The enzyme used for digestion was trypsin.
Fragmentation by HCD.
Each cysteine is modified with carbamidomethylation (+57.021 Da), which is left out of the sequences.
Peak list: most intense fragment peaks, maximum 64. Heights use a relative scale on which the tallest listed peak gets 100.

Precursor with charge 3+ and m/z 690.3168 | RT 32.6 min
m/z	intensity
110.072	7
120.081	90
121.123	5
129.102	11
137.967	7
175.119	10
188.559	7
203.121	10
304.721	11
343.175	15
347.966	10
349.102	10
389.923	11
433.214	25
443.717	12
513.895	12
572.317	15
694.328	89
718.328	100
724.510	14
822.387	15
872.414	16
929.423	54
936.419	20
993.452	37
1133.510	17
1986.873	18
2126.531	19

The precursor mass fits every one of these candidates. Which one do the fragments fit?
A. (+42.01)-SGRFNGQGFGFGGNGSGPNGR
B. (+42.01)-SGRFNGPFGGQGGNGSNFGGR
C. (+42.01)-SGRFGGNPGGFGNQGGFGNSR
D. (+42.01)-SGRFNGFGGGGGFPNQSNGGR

Chosen: C ((+42.01)-SGRFGGNPGGFGNQGGFGNSR).

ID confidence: 99%
Fragment matches:
y1 175.119
y4 433.214
y7 694.328
y8 822.387
y9 936.419
y10 993.452
b3 343.175
b7 718.328
b9 872.414
b10 929.423
b12 1133.510
imm F 120.081